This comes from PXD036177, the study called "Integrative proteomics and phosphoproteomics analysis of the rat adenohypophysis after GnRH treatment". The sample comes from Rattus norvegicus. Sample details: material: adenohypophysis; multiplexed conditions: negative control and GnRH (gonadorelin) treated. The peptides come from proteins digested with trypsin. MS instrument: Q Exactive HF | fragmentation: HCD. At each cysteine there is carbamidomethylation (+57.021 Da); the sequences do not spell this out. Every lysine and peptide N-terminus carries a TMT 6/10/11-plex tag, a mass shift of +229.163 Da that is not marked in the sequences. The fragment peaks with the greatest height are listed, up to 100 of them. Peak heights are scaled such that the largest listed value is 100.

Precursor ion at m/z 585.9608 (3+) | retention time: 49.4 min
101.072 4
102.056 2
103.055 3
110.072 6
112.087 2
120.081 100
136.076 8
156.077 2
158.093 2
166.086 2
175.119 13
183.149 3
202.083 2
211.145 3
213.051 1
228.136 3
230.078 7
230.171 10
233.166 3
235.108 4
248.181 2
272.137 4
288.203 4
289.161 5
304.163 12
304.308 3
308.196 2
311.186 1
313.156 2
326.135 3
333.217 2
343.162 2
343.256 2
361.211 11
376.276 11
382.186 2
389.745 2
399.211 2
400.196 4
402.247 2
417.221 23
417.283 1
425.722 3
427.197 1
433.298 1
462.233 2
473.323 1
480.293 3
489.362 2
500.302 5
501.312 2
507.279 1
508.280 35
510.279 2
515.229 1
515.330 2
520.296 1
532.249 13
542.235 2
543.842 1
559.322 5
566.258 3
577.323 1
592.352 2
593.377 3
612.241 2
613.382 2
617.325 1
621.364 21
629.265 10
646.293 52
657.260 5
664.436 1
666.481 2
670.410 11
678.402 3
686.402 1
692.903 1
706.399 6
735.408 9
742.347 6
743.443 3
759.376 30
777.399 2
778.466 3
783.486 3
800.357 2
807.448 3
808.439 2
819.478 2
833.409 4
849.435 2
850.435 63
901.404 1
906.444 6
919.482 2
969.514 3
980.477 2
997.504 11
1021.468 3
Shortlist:
1. MFLNDFLNDQNR, 99%
Mods: only the fixed ones
Elemental formula: C74[13C]4H119N20[15N]O23S
Calculated mass: 1754.8613 Da
Precursor error: -0.4 ppm
Share of listed intensity explained: 71%
Bond coverage: 11 of 11
Protein match: Hydroxymethylglutaryl-CoA synthase, cytoplasmic (Hmgcs1, P17425)
Residues: 278-289
Protein's organism: Rattus norvegicus
Precursor neutral mass: 1754.861 Da
Residues the ladder does not order: none
Peak identities:
120.081 imm. F
850.435 b5
646.293 y5
508.280 b2
759.376 y6
417.221 y3
621.364 b3
532.249 y4
175.119 y1
997.504 b6
361.211 b1
230.171 intact tag
629.265 y5-NH3
735.408 b4
230.078 internal ND
906.444 y7
742.347 y6-NH3
289.161 y2
101.072 imm. Q
400.196 y3-NH3
272.137 y2-NH3
833.409 b5-NH3
1021.468 y8
969.514 a6
228.136 internal LN
333.217 a1
399.211 y3-H2O
343.162 internal LND
158.093 y1-NH3
980.477 b6-NH3
112.087 imm. R-NH3
202.083 internal ND-CO